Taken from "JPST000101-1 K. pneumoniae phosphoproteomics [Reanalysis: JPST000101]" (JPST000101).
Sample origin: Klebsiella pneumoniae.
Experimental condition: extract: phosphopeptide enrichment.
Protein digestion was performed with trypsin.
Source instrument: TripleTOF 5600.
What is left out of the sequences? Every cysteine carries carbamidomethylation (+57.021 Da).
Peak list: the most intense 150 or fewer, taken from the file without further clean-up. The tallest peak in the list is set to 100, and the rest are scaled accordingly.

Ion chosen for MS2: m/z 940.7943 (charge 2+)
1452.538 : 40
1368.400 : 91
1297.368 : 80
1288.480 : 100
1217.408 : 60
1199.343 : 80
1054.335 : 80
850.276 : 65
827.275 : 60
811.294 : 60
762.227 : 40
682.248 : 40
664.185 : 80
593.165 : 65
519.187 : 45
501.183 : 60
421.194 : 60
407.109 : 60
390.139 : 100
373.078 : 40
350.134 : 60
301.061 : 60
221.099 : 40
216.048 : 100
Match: YGEYAY(+79.97)Y(+79.97)EYEY(+79.97)K - 75%; else Y(+79.97)GEYAYY(+79.97)EYEY(+79.97)K - 15%
Measured neutral mass: 1879.574 Da
Annotated peaks for the leading candidate:
390.139	y2
519.187	y3
682.248	y4
811.294	y5
1054.335	y6
1297.368	y7
1368.400	y8
350.134	b3
827.275	b6
1199.343	b8
501.183	y3-H2O
850.276	y11-H2O++
373.078	internal-Y(+79.97)E